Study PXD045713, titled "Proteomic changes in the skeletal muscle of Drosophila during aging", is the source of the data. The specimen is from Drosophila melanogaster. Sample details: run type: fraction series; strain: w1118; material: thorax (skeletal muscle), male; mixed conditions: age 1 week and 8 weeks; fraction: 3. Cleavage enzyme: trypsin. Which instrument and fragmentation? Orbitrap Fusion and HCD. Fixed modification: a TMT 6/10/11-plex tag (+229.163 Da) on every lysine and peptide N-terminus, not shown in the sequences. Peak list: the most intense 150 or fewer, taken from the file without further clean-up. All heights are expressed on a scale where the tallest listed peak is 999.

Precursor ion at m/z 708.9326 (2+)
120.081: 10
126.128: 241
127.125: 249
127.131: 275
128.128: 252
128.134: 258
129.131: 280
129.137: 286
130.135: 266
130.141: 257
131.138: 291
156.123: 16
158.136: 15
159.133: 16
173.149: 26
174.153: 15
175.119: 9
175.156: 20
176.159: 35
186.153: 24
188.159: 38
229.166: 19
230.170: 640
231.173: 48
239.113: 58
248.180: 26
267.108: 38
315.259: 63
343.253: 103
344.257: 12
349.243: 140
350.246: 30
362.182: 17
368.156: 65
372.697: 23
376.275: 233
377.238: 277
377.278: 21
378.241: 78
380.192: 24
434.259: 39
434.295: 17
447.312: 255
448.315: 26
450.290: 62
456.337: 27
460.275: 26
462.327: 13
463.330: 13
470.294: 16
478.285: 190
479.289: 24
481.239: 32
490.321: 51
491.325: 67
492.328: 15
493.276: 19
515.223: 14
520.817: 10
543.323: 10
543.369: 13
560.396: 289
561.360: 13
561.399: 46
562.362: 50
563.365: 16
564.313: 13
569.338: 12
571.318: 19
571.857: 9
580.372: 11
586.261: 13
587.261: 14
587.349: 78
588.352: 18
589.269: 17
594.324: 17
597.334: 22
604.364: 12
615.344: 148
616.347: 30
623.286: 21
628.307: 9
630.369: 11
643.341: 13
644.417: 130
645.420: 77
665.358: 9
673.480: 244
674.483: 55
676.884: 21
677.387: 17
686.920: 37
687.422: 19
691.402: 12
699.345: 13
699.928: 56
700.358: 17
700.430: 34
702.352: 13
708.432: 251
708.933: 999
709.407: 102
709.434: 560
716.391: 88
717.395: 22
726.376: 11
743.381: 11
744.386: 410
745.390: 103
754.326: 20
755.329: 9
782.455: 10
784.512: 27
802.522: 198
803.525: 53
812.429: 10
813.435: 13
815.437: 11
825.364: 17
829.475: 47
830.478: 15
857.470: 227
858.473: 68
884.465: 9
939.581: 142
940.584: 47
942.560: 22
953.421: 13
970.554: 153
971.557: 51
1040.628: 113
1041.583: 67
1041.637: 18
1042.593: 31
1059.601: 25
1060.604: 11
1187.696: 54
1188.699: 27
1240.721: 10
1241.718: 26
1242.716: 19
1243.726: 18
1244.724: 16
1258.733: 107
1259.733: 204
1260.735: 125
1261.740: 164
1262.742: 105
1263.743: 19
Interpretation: FTHEILAK 0.99
Modifications: only the fixed ones | Precursor mass error: -2.5 ppm | Matched intensity: 78% | Bonds covered: 7 of 7 | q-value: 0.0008 | From protein: IP06473p (Dmel\CG14130, Q9VTP1) | Protein positions: 224-231 | Species: Drosophila melanogaster | Neutral mass: 1415.851 Da
Fragment ions: y1 = 376.28, y2 = 447.31, y3 = 560.40, y4 = 673.48, y5 = 802.52, y6 = 939.58, y6(2+) = 470.29, y7 = 1040.63, y7(2+) = 520.82, b1 = 377.24, b2 = 478.29, b3 = 615.34, b4 = 744.39, b4(2+) = 372.70, b5 = 857.47, b6 = 970.55, b7 = 1041.58, y3-NH3 = 543.37, y5-H2O = 784.51, b2-H2O = 460.28, b3-H2O = 597.33, b4-H2O = 726.38, a1 = 349.24, a2 = 450.29, a3 = 587.35, a4 = 716.39, a5 = 829.48, a6 = 942.56, parent-H2O(2+) = 699.93, parent(2+) = 708.93, internal TH = 239.11, internal HE = 267.11, internal HEI-H2O = 362.18, internal THE = 368.16, internal HEI = 380.19, internal THEI = 481.24, internal HEIL = 493.28, immonium F = 120.08, intact tag = 230.17, tag reporter = 126.13, tag reporter = 127.13, tag reporter = 127.13, tag reporter = 128.13, tag reporter = 128.13, tag reporter = 129.13, tag reporter = 129.14, tag reporter = 130.14, tag reporter = 130.14, tag reporter = 131.14, intact tag M+1 = 231.17, a1 M+1 = 350.25, y1 M+1 = 377.28, b1 M+1 = 378.24, y2 M+1 = 448.32, b2 M+1 = 479.29, y3 M+1 = 561.40, a3 M+1 = 588.35, b3 M+1 = 616.35, y4 M+1 = 674.48, parent-H2O(2+) M+1 = 700.43, parent(2+) M+1 = 709.43, a4 M+1 = 717.40, b4 M+1 = 745.39, y5 M+1 = 803.53, a5 M+1 = 830.48, b5 M+1 = 858.47, y6 M+1 = 940.58, b6 M+1 = 971.56, y7 M+1 = 1041.64, b7 M+1 = 1042.59